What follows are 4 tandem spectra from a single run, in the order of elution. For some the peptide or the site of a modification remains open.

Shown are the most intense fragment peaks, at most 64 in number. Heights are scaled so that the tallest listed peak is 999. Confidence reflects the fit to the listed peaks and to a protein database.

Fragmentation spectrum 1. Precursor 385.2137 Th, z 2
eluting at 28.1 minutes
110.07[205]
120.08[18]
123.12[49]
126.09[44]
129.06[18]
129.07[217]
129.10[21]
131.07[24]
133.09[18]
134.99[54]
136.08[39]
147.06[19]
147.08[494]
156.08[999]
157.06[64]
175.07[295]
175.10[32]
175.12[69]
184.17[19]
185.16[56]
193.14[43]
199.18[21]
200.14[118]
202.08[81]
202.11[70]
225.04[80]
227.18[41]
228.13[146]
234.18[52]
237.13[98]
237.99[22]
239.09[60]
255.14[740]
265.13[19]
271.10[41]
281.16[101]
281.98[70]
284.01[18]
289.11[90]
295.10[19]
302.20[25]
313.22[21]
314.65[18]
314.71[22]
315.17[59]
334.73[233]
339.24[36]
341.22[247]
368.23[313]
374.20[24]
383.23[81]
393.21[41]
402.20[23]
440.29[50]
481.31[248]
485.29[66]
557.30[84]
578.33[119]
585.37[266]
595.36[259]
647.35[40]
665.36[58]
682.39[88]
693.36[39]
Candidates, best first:
* SSNLIVH (confidence 80%)
* SSNLLVH (confidence 20%)
Observed mass: 768.413 Da
Fragment matches (best match):
110.07,H immonium
147.08,a2
156.08,y1
157.06,b2-H2O
175.07,b2
199.18,int LI-CO
200.14,int NL-CO
202.08,int SN
227.18,int LI
228.13,int NL
237.13,y2-H2O
255.14,y2
271.10,b3-H2O
289.11,b3
315.17,int SNL
341.22,int NLI
368.23,y3
374.20,a4
402.20,b4
440.29,int NLIV
481.31,y4
578.33,y5-NH3
595.36,y5
665.36,y6-NH3
682.39,y6

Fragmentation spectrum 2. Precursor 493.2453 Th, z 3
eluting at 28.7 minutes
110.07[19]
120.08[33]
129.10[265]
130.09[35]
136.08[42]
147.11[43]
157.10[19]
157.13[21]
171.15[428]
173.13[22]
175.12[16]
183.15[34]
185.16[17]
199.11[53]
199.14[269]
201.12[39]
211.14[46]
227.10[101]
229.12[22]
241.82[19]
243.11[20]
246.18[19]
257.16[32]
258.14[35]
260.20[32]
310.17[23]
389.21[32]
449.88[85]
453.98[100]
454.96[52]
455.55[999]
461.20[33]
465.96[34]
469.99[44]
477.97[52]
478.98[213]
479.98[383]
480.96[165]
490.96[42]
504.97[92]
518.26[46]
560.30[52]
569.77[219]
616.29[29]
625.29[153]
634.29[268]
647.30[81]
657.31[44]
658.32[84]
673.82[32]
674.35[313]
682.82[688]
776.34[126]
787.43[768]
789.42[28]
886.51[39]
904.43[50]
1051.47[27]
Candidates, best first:
* LPESFKEEENQK (confidence 99%)
Observed mass: 1476.714 Da
Residues the ladder does not order: S4-K6, N10-Q11
Fragment matches:
120.08,F immonium
129.10,y1-H2O
130.09,y1-NH3
147.11,y1
183.15,a2
211.14,b2
257.16,y2-H2O
258.14,y2-NH3
389.21,y3
455.55,y11+++
518.26,y4
569.77,y9++
625.29,y10-H2O++
634.29,y10++
647.30,y5
673.82,y11-H2O++
682.82,y11++
776.34,y6

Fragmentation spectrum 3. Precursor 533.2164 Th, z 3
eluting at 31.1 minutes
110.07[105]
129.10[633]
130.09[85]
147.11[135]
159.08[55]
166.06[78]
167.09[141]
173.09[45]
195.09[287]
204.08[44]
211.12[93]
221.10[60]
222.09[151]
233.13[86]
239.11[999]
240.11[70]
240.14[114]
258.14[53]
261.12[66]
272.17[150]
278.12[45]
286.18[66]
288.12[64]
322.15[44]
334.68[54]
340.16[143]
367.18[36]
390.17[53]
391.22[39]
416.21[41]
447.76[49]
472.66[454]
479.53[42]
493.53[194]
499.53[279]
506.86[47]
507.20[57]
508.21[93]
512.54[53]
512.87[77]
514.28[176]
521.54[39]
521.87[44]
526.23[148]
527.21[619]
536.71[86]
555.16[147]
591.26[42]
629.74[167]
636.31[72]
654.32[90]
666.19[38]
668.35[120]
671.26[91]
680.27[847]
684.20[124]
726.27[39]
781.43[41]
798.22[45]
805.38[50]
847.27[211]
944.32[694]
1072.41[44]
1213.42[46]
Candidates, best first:
* THTGEKPYQ[+0.9840]C[+57.0215]SEC[+57.0215] (confidence 90%)
Observed mass: 1596.627 Da
Residues the ladder does not order: G4-E5, C10-C13
Fragment matches:
110.07,H immonium
159.08,int TG
211.12,a2
221.10,b2-H2O
233.13,int PY-CO
239.11,b2
240.14,int EK-H2O
258.14,int EK
261.12,int PY
288.12,int TGE
322.15,b3-H2O
340.16,b3
367.18,b7-H2O++
390.17,int PYQ[+0.9840]
499.53,y12+++
508.21,b5-H2O
526.23,b5
527.21,prec-H2O+++
536.71,y8++
555.16,y4
629.74,y10++
636.31,b6-H2O
654.32,b6
666.19,y5-H2O
671.26,y11-H2O++
680.27,y11++
684.20,y5
847.27,y6
944.32,y7
1072.41,y8

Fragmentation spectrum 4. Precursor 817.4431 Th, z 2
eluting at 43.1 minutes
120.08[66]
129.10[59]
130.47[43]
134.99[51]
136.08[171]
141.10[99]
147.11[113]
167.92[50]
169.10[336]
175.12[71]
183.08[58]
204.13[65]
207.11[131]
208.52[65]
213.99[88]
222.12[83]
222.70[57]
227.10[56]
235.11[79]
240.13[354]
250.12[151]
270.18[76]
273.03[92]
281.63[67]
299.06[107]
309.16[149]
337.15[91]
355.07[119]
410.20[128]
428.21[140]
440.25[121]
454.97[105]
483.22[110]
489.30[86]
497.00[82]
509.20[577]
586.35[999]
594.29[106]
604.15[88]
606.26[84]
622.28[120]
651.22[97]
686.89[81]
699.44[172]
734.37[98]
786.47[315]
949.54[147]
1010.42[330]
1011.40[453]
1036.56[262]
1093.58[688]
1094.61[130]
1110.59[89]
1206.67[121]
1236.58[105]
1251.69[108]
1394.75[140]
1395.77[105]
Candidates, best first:
* PAASTLGSYSLPGTLAK (confidence 99%)
Observed mass: 1632.872 Da
Residues the ladder does not order: P1-A2, S4-T5, G13-A16
Fragment matches:
129.10,y1-H2O
136.08,Y immonium
141.10,a2
147.11,y1
169.10,b2
222.12,b3-H2O
240.13,b3
309.16,b4-H2O
410.20,b5-H2O
428.21,b5
489.30,y5
586.35,y6
699.44,y7
786.47,y8
949.54,y9
1036.56,y10
1093.58,y11
1206.67,y12
1394.75,y14

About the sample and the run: Taxonomy: Homo sapiens. Frag. method: HCD.